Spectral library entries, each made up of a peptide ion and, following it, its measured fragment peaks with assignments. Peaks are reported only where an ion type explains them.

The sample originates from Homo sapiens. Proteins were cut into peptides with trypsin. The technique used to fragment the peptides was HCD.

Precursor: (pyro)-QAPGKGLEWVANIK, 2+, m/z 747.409
'1234.623','8' = b12
'1029.573','39' = y9
'972.547','6' = y8
'950.471','8' = b9
'859.472','13' = y7
'764.391','8' = b8
'738.406','7' = p-H2O²⁺
'730.423','19' = y6
'656.374','16' = y12²⁺
'608.349','5' = y11²⁺ isotope
'607.847','5' = y11²⁺
'582.325','21' = int. PGKGLE
'579.337','6' = y10²⁺
'544.347','14' = y5
'522.267','12' = b6
'504.254','10' = b6-H2O
'486.233','8' = int. GLEW
'453.282','14' = int. PGKGL
'445.277','35' = y4
'428.250','6' = y4-NH3
'374.240','20' = y3
'357.215','10' = y3-NH3
'340.197','7' = int. PGKG
'300.154','5' = int. GLE
'299.172','5' = int. ANI
'285.155','6' = int. VAN
'283.176','66' = int. PGK
'260.197','24' = y2
'242.186','5' = y2-H2O
'228.134','5' = int. NI
'200.139','10' = int. NI-CO
'186.124','25' = int. GK
'186.087','18' = int. AN
'171.113','6' = int. GL
'159.092','22' = Imm-W
'155.082','9' = a2
'147.113','50' = y1
'130.086','31' = y1-NH3
'129.102','100' = y1-H2O
Chance of being right: 0.99